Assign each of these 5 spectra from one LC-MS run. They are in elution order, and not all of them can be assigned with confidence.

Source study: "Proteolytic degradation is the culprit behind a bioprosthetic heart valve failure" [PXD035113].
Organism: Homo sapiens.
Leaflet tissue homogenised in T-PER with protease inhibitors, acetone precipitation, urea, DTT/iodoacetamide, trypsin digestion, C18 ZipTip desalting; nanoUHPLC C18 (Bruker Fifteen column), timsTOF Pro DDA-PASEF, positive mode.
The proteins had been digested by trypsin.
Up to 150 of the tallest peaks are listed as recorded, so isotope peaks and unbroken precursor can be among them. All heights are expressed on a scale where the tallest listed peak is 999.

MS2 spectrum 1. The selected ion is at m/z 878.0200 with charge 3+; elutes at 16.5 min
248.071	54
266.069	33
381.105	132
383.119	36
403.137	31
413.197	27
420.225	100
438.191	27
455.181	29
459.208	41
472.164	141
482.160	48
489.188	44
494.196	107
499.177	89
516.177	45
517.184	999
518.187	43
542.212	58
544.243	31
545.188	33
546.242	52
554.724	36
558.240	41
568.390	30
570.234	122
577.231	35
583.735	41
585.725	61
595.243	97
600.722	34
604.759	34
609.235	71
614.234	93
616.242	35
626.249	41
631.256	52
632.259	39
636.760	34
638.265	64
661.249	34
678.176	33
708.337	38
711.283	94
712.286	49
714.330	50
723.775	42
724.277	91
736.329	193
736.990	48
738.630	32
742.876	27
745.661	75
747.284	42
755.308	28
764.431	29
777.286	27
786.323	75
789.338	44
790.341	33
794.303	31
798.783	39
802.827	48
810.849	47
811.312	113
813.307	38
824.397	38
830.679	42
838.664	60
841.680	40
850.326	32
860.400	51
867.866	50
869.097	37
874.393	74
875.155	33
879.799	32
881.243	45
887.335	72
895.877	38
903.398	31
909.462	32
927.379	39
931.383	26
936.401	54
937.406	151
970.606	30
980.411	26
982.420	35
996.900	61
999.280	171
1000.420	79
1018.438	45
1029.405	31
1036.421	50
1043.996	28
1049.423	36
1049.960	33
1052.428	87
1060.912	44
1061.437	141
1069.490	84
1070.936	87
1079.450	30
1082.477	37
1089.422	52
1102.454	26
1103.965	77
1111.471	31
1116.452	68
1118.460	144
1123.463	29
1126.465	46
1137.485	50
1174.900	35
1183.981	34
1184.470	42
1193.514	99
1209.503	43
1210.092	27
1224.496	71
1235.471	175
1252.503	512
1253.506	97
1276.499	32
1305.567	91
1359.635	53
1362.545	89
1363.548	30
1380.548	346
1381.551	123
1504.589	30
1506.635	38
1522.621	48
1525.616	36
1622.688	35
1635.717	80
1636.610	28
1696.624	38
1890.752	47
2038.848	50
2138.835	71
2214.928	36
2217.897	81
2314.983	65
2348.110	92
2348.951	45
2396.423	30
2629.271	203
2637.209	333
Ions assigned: y3 +DC(+57.02)S (381.105), y4 +L (494.196), y5 +T (595.243), y6 +E (724.277), y7 +S (811.312), y10 +GPA (1036.421), y11 +S (1123.463), y13 +PC(+57.02) (1380.548), y17 (1696.624), b3 +QC(+57.02)N (403.137), b4 +N (517.184), b5 +P (614.234), b6 +P (711.283), b8 +PQ (936.401), b12 (1252.503), b21 (2138.835), y2-H2O (248.071), y5-H2O (577.231), y13-H2O (1362.545), b4-H2O (499.177), b12-NH3 (1235.471), b16-NH3 (1636.610), b19-H2O (1890.752), b23-H2O (2348.951), a4 (489.188), a12 (1224.496), PPPQ internal (420.225), ETLD internal (459.208), PC(+57.02)SGPA internal (570.234), b4 13C (518.187), b6 13C (712.286), b12 13C (1253.506), y13-H2O 13C (1363.548), y13 13C (1381.551)
Rank 1: QC(+57.02)NNPPPQN(+0.98)GGSPC(+57.02)SGPASETLDC(+57.02)S
Reliability: 85%
Competing matches: none close
Mass error: +4.2 ppm; Bond coverage: 13 of 24; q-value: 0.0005; Organism: Homo sapiens

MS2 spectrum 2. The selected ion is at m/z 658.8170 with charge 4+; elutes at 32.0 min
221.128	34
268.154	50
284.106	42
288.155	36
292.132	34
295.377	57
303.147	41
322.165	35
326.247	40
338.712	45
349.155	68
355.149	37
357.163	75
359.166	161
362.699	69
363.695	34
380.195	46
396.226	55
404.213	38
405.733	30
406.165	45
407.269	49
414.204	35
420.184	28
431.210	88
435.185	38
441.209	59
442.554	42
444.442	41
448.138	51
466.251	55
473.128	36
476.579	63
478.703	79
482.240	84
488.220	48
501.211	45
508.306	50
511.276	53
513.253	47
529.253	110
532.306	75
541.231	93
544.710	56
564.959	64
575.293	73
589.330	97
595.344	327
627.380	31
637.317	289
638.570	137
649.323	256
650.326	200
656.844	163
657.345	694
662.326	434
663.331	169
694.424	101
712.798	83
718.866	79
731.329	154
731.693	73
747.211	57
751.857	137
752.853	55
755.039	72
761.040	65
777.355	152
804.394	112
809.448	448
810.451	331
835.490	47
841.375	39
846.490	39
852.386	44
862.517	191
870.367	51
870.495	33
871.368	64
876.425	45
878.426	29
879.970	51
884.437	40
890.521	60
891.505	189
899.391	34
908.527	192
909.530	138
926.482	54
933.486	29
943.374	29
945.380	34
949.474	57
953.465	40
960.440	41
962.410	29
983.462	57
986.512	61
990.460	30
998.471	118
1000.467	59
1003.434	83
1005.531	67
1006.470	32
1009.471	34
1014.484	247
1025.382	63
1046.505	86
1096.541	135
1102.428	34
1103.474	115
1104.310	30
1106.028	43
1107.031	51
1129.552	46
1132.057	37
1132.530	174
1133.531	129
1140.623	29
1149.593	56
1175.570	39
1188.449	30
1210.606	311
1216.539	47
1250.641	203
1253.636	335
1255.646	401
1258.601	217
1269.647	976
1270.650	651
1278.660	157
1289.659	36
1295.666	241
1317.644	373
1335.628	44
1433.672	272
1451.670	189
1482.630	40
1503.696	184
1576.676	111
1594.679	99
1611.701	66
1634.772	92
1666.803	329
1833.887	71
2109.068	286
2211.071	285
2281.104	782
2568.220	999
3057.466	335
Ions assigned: no ion series assigned
Rank 1: no confident match

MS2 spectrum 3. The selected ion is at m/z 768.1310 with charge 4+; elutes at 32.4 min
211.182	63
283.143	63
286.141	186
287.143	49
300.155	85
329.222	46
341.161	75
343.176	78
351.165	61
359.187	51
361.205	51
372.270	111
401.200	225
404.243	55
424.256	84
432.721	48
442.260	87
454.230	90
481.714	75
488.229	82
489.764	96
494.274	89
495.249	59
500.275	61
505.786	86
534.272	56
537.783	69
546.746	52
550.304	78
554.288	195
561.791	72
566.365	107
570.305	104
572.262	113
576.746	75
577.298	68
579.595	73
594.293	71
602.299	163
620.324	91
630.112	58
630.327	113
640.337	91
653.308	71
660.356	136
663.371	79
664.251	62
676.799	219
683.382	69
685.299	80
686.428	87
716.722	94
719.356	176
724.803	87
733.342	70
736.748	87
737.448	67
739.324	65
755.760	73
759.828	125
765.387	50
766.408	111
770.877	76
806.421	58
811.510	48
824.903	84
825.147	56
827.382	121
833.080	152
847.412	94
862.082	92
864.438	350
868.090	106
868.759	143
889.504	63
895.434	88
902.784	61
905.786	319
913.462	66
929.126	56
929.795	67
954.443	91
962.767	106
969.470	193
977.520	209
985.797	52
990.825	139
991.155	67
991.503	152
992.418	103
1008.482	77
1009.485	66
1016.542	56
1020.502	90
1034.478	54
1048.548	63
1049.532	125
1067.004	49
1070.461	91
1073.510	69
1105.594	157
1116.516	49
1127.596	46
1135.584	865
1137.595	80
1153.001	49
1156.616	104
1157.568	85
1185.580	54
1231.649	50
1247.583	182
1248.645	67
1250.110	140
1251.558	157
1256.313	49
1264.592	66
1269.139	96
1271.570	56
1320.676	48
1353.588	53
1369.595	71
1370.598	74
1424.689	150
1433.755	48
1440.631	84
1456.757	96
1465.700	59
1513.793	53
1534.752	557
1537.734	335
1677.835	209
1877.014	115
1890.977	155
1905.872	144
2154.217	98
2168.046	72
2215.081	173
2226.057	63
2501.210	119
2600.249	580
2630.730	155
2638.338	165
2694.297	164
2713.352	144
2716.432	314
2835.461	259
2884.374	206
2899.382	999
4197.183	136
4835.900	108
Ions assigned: y7 (864.438), y7++ (432.721), y8 +L (977.520), y9 +A (1048.548), y10 +S (1135.584), y12++ +AL (660.356), y13 +N (1433.755), y15 +M(+15.99)P (1677.835), y17++ +DD (954.443), y20 +AHV (2215.081), y21++ +V (1157.568), y23++ +NA (1250.110), y24 +T (2600.249), y25 +L (2713.352), y27 +DA (2899.382), y28+++ +A (990.825), b3 +VAD (286.141), b26+++ (905.786), y7-NH3 (847.412), y11-NH3 (1231.649), y14-NH3 (1513.793), b13-H2O++ (630.327), PNA internal (283.143), DAL internal (300.155), b3 13C (287.143), y28+++ 13C (991.155)
Rank 1: VADALTNAVAHVDDM(+15.99)PNALSALSDLH(+57.02)AHK
Reliability: 30%
Competing matches: VADALTNAVAHVDDM(+15.99)PNALSALSDLHAH(+57.02)K (confidence 30%); VADALTNAVAHVDDM(+15.99)PNALSALSD(+57.02)LHAHK (confidence 10%)
Localization is not certain.

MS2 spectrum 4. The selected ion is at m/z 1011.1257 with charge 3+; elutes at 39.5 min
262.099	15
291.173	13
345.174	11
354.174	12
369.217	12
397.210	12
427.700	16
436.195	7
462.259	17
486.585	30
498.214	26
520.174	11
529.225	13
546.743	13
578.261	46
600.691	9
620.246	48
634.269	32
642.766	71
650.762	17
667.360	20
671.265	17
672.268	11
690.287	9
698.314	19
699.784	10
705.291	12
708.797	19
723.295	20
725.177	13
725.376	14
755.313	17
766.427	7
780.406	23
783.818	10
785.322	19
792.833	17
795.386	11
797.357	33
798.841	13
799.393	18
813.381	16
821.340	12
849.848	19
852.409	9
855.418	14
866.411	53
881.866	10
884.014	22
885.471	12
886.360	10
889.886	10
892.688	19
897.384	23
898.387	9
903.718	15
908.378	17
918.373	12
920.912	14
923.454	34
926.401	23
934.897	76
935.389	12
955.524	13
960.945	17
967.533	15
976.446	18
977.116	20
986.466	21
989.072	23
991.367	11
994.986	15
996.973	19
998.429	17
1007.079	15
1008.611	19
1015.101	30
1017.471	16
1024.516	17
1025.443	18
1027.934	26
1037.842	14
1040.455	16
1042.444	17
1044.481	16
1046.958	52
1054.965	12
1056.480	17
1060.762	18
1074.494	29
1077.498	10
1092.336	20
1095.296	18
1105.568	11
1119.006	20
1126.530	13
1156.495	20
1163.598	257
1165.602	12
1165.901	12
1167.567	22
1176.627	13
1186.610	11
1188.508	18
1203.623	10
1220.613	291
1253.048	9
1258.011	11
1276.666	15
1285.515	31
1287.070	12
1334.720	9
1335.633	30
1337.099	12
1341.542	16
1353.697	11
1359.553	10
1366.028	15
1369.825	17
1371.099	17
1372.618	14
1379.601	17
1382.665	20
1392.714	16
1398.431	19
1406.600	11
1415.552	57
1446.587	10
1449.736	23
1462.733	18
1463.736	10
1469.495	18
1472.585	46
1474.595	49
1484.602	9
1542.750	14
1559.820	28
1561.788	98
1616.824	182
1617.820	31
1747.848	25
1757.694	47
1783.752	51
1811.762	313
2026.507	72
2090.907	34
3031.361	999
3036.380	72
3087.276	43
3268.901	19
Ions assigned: y4 (462.259), y7 +AD(+57.02)F (852.409), y8 +A (923.454), y11 +PSL (1220.613), y12++ +L (667.360), y15 +PAD (1616.824), y16 +M (1747.848), y21++ (1167.567), b4 (498.214), b7 +AEV (797.357), b8 +E (926.401), b9 +N (1040.455), b11++ +DE (642.766), b12 +M (1415.552), b15++ +PAD (849.848), b16 +L (1811.762), b18++ +PS (998.429), b19++ +L (1054.965), y3-H2O (345.174), y10-H2O (1105.568), y19-H2O++ (1044.481), b8-H2O (908.378), b12-NH3++ (699.784), b14-NH3++ (783.818), b16-H2O++ (897.384), b19-H2O (2090.907), p (3031.361), PSLA internal (369.217), PADL internal (397.210), y15 13C (1617.820)
Rank 1: SHC(+57.02)IAEVENDEMPADLPSLAAD(+57.02)FVESK
Reliability: 30%
Competing matches: SHC(+57.02)IAEVENDE(+57.02)MPADLPSLAADFVESK (confidence 15%); SHC(+57.02)IAEVEND(+57.02)EMPADLPSLAADFVESK (confidence 15%); SHC(+57.02)IAEVENDEM(+57.02)PADLPSLAADFVESK (confidence 5%)
Localization is not certain.

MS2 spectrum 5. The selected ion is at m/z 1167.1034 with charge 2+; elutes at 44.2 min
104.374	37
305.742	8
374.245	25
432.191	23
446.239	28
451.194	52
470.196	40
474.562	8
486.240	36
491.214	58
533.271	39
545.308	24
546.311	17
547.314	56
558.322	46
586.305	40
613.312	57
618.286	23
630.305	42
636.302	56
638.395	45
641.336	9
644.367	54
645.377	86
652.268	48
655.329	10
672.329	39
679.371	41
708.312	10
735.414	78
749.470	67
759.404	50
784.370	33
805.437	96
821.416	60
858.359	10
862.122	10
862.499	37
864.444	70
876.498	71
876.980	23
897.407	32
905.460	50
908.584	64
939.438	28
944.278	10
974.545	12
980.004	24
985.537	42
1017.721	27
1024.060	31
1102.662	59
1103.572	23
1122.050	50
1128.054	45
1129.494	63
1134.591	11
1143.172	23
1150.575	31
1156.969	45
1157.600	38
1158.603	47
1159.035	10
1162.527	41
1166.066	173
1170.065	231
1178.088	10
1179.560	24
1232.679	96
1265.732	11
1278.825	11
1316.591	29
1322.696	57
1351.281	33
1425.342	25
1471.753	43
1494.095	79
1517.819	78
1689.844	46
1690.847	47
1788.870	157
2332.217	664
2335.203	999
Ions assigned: y7 (805.437), y17 (1689.844), y20++ +AVV (980.004), b5 (446.239), b6 +V (545.308), b7 +V (644.367), b8 +N(+0.98) (759.404), b16 (1471.753), y11-NH3 (1157.600), p-NH3++ (1158.603), b6 13C (546.311), y17 13C (1690.847)
Rank 1: GFVAAVVN(+0.98)GSAQGAQIGAMLMAIR
Reliability: 45%
Competing matches: none close